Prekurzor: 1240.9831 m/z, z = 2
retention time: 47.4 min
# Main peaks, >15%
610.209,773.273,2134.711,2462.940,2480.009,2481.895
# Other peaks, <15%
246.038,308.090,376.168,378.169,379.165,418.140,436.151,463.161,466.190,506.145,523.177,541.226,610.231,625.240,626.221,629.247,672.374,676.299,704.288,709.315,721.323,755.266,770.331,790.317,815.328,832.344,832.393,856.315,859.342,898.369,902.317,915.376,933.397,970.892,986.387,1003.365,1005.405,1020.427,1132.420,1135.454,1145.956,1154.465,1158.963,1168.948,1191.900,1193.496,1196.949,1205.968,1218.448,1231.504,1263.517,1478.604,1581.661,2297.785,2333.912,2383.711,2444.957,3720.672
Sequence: VYDYYQTSDQSQTEYSSQC[Carbamidomethyl]E, 99%
Molecular formula: C104H145N25O44S
Monoisotopic mass: 2479.9598 Da
Precursor error: -3.3 ppm
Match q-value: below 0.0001
Source protein: Alpha-2-macroglobulin (LOC113115116, A0A6P6QYB1)
Neutral mass: 2479.952 Da
Peak identities:
mz,ion
610.209,y5
773.273,y6
832.344,b6
1003.365,y8
1218.448,y10
308.090,y2
704.288,b5
933.397,b7
902.317,y7
2333.912,b19
523.177,y4
541.226,b4
1263.517,b10
436.151,y3
1135.454,b9
755.266,y6-H2O
915.376,b7-H2O
676.299,a5
378.169,b3
466.190,int(YSSQ)
418.140,y3-H2O
463.161,int(SSQC[Carbamidomethyl])
506.145,y4-NH3
1478.604,b12
815.328,b6-NH3
1020.427,b8

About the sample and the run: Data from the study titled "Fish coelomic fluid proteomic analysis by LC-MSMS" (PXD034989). The protein sample was treated with trypsin for digestion. Analysis was carried out on timsTOF Pro.